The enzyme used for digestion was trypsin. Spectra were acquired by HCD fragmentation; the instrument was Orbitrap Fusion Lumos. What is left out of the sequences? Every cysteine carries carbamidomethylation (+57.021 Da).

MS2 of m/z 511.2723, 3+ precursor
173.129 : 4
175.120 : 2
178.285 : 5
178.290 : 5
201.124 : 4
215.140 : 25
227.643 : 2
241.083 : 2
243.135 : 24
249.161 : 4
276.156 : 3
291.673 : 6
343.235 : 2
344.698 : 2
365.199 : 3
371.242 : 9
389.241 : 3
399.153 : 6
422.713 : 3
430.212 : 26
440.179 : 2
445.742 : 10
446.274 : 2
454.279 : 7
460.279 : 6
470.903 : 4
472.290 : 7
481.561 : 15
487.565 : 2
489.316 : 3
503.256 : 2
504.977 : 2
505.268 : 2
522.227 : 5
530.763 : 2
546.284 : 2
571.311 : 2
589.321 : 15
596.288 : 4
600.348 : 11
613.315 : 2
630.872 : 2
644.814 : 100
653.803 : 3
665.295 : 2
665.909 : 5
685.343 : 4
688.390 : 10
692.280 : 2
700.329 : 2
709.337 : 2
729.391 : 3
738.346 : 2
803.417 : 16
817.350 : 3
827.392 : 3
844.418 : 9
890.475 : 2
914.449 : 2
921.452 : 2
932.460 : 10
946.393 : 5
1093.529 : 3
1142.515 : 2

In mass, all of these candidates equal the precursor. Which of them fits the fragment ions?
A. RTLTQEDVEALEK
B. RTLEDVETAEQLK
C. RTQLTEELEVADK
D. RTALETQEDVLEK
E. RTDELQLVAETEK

The answer is A. Matched fragment ions of the b and y series: 16 for A, 1 for B, 5 for C, 3 for D and 1 for E.

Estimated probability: 0.99
Assigned peaks: {"b4-H2O++": 227.643, "y2+": 276.156, "b5-H2O++": 291.673, "y6++": 344.698, "b6++": 365.199, "b3+": 371.242, "y3+": 389.241, "b7++": 422.713, "b4-H2O+": 454.279, "y4+": 460.279, "b4+": 472.290, "parent-H2O+++": 505.268, "y9++": 530.763, "y5-H2O+": 571.311, "y5+": 589.321, "b5+": 600.348, "y6+": 688.390, "b6+": 729.391, "y7+": 803.417, "b7-NH3+": 827.392, "b7+": 844.418, "y8-H2O+": 914.449, "y8+": 932.460}